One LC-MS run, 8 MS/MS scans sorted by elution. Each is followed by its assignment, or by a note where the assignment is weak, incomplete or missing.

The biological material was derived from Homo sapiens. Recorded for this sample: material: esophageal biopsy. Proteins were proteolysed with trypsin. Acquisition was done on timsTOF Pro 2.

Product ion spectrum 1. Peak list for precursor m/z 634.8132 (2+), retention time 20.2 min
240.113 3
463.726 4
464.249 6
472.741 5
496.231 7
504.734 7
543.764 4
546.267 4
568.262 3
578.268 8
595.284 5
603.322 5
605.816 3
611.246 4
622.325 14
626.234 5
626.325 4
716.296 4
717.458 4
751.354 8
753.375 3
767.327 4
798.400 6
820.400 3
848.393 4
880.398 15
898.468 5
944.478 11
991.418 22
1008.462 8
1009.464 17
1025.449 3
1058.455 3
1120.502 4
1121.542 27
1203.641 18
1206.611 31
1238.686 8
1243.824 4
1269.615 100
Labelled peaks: 496.231 = y8-NH3++; 504.734 = y8++; 622.325 = y5; 751.354 = y6; 880.398 = y7; 991.418 = y8-NH3; 1008.462 = y8; 1121.542 = y9
Match: FLQEEAEKM[Oxidation]K
Chance of being right: 0.99
Also possible: none

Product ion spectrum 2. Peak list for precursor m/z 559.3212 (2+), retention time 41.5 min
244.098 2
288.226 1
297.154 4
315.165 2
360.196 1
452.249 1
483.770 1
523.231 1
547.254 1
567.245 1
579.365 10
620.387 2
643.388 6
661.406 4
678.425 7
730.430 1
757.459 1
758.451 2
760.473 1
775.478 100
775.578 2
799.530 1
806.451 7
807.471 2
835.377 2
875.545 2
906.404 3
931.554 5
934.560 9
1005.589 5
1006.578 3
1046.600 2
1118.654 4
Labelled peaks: 579.365 = y4; 661.406 = y5-NH3; 678.425 = y5; 758.451 = y6-NH3; 775.478 = y6; 931.554 = y8; 1046.600 = y9
Match: ADGVPVYLKR
Chance of being right: 0.99
Also possible: none

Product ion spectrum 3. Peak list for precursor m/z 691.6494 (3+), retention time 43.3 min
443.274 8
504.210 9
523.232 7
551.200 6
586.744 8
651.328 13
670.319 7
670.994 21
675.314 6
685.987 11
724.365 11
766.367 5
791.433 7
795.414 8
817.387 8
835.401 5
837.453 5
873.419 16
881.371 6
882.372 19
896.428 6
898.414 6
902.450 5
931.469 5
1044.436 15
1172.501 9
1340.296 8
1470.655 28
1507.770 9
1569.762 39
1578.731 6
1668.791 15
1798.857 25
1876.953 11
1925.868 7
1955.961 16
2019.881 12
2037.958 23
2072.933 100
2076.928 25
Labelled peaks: 504.210 = b4; 586.744 = y10++; 651.328 = y6; 670.319 = precursor-CH4SO+++; 685.987 = precursor-NH3+++; 881.371 = y8; 1044.436 = y9; 1172.501 = y10; 1470.655 = y13; 1569.762 = y14; 1668.791 = y15; 1925.868 = y17; 2072.933 = precursor
Match: M[Oxidation]QEVVANLQYDDGSGM[Oxidation]KR
Chance of being right: 0.90
Also possible: none

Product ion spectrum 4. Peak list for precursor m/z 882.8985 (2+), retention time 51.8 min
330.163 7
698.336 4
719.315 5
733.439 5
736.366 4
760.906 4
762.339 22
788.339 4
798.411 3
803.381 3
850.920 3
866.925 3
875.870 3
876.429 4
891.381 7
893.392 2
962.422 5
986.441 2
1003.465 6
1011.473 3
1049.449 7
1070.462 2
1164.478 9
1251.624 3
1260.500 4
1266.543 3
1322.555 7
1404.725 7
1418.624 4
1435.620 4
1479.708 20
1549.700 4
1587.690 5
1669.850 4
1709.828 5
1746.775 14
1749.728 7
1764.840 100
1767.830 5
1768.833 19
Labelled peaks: 330.163 = b3; 698.336 = b7-H2O; 762.339 = y6; 803.381 = b8; 891.381 = y7; 962.422 = y8; 1003.465 = b10; 1049.449 = y9; 1164.478 = y10; 1322.555 = y12; 1418.624 = y13-NH3; 1435.620 = y13
Match: SELLGTDSAEPEM[Oxidation]DVR
Chance of being right: 0.90
Also possible: none

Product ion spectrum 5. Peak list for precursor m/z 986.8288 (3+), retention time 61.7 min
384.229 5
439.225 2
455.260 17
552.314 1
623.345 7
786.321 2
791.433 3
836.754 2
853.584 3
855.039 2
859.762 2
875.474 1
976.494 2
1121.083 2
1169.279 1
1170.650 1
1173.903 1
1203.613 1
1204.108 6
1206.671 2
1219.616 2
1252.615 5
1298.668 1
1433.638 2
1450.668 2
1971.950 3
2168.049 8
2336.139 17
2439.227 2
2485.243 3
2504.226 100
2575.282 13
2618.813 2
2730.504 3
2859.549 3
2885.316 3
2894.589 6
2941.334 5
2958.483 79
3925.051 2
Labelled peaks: 384.229 = b5; 455.260 = b6; 1252.615 = y25++; 2485.243 = b27; 2504.226 = y25; 2575.282 = y26; 2958.483 = precursor
Match: ALAAGADSPKTEEARPSPAPGPGTPTGTPTR
Chance of being right: 0.60
Also possible: none

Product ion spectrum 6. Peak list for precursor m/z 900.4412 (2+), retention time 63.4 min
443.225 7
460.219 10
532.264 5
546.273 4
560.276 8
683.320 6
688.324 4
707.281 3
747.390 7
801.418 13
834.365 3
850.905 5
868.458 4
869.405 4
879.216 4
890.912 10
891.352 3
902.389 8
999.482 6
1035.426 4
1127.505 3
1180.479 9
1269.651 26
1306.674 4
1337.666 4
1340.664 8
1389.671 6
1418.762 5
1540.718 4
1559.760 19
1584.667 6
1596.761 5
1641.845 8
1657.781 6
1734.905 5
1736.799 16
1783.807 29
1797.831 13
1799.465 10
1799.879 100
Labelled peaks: 460.219 = b4; 560.276 = y4; 688.324 = y5; 801.418 = y6; 999.482 = b9; 1269.651 = y10; 1340.664 = y11; 1540.718 = y13-H2O; 1799.879 = precursor
Match: LQAM[Oxidation]APEEILQEQQR
Chance of being right: 0.90
Also possible: none

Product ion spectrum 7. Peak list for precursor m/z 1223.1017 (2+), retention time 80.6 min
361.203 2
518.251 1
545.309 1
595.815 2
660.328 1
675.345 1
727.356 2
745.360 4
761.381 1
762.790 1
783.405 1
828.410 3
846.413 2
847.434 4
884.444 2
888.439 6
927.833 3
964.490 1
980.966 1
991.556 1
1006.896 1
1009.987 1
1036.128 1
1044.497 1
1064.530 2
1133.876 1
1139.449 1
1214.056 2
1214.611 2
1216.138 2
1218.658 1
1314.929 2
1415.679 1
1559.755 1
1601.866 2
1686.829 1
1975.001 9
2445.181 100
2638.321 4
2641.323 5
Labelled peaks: 361.203 = y3; 518.251 = b5; 727.356 = b7-H2O; 745.360 = b7; 828.410 = b8-H2O; 846.413 = b8; 888.439 = y8; 964.490 = y18++; 1064.530 = y20++; 1214.611 = precursor-NH3++; 1415.679 = y13; 2445.181 = precursor
Match: TTDLSVQTPSADLEVQDGQVDVK
Chance of being right: 0.90
Also possible: none

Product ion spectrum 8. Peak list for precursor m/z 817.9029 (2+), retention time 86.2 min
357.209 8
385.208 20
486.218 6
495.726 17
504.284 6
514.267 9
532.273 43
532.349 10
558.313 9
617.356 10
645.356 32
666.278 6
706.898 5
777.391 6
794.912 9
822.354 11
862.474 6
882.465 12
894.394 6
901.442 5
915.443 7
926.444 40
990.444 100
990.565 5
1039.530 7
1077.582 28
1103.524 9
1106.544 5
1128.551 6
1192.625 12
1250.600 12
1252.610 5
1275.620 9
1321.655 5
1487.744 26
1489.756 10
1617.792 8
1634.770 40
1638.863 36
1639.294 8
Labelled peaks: 357.209 = a4; 385.208 = b4; 495.726 = y9++; 514.267 = b5-H2O; 532.273 = b5; 645.356 = b6; 822.354 = y7; 926.444 = y9-CH4SO; 990.444 = y9; 1039.530 = b10-H2O; 1103.524 = y10; 1192.625 = b12-CH4SO; 1250.600 = y11
Match: DLGVFIPAPM[Oxidation]AQGM[Oxidation]R
Chance of being right: 0.90
Also possible: none